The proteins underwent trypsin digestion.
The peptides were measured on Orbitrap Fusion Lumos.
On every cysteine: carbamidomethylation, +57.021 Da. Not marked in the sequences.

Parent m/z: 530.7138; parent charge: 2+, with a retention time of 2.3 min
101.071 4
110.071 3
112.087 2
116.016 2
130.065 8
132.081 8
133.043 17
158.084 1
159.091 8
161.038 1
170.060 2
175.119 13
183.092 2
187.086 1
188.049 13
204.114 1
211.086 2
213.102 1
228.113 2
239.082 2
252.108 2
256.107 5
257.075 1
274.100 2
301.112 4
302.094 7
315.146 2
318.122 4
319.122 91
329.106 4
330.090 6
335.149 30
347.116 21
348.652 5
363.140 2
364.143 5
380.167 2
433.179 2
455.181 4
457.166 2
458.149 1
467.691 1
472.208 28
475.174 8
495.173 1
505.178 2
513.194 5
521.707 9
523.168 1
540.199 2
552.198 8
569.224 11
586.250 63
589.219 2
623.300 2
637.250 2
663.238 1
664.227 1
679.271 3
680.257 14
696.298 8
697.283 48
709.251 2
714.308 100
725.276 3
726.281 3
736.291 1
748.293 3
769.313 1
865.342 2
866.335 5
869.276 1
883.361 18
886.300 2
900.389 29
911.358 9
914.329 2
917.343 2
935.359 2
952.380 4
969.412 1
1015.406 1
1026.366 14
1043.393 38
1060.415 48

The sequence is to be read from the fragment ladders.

Precursor m/z = 530.7138, charge = 2+, neutral mass = 1059.413 Da.

Reading the y ions from the C-terminus, with water plus a proton (19.018) as the start:
y1 175.119: +156.101 = R
y2 335.149: +160.030 = C(+57.02)
y3 472.208: +137.059 = H
y4 586.250: +114.042 = N
y5 714.308: +128.058 = Q
y6 900.389: +186.081 = W
Remainder from the last y ion to MH+: 160.03 = C(+57.02)

For the b series, read from the N-terminus and start from a proton (1.007):
b2 347.116: +346.109 = a gap consistent with C(+57.02) + W
b3 475.174: +128.058 = Q
b4 589.219: +114.045 = N
b5 726.281: +137.062 = H
b6 886.300: +160.019 = C(+57.02)
MH+ less water exceeds the last b ion by 156.11, corresponding to R

Match: CWQNHCR, calculated mass 1059.413 Da.

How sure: firm, 99%
Matched peaks: 175.119 is y1, 335.149 is y2, 472.208 is y3, 586.250 is y4, 714.308 is y5, 900.389 is y6, 347.116 is b2, 475.174 is b3, 589.219 is b4, 726.281 is b5, 886.300 is b6, 318.122 is y2-NH3, 455.181 is y3-NH3, 569.224 is y4-NH3, 697.283 is y5-NH3, 883.361 is y6-NH3, 329.106 is b2-H2O, 457.166 is b3-H2O, 458.149 is b3-NH3, 709.251 is b5-NH3, 869.276 is b6-NH3, 133.043 is a1, 319.122 is a2, 521.707 is precursor-H2O++, 1060.415 is precursor, 252.108 is NH internal, 315.146 is WQ internal, 380.167 is QNH internal, 540.199 is QNHC internal, 101.071 is Imm-Q, 110.071 is Imm-H, 112.087 is Imm-R-NH3, 159.091 is Imm-W